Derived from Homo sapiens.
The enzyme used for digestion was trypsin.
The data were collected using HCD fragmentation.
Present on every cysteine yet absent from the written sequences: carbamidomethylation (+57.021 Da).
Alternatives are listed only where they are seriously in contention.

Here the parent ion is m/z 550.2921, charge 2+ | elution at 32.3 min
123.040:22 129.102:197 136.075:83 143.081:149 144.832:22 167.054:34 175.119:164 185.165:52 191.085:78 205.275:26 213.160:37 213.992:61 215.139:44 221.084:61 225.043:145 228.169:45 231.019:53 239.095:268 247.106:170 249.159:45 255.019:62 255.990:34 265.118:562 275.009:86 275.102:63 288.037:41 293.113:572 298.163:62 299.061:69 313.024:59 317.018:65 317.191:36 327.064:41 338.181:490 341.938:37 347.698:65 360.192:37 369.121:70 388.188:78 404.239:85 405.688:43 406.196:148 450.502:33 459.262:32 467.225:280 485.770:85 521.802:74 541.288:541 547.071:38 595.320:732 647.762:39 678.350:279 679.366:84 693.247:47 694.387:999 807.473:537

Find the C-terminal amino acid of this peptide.
R, that is, arginine.

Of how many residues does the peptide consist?
It has 8 residues.

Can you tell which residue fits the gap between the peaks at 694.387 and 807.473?
Peak-to-peak difference 113.086; matches leucine or isoleucine (L/I), residue mass 113.084.

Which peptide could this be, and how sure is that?
EYIVKEYR - high

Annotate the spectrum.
{"y5": 694.387, "y4": 595.320, "b2": 293.113, "a2": 265.118, "p-H2O 2+": 541.288, "y6": 807.473, "y2": 338.181, "y3": 467.225, "y1": 175.119, "b3": 406.196, "y7 2+": 485.770, "y6 2+": 404.239, "imm Y": 136.075, "b3-H2O": 388.188, "y5 2+": 347.698, "b2-H2O": 275.102, "y4 2+": 298.163, "internal IV-CO": 185.165, "internal VK": 228.169, "internal IV": 213.160}